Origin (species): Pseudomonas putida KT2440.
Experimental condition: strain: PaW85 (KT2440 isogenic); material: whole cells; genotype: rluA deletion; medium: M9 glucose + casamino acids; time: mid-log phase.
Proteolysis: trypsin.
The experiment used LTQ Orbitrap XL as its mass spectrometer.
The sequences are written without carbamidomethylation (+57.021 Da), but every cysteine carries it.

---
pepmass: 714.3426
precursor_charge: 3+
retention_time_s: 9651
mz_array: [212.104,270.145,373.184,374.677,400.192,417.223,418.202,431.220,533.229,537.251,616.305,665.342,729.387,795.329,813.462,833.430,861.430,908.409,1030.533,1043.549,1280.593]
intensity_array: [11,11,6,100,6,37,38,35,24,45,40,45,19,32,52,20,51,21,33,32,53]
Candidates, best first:
* RQDHPNIPFQLFDN[Deamidated]GGER	90%
PTMs: deamidation on N14 | Chemical formula: C93H137N29O30 | Monoisotopic mass: 2140.0086 Da | Taxon: Pseudomonas putida | Observed mass: 2140.006 Da
Peak assignments: 374.677 (b6++) | 1280.593 (y11) | 861.430 (b7) | 537.251 (b4) | 665.342 (b11-NH3++) | 418.202 (y4) | 431.220 (b7++) | 795.329 (y7) | 533.229 (y5) | 908.409 (y8) | 833.430 (a7) | 212.104 (internal PN) | 373.184 (internal PFQ) | 400.192 (b3)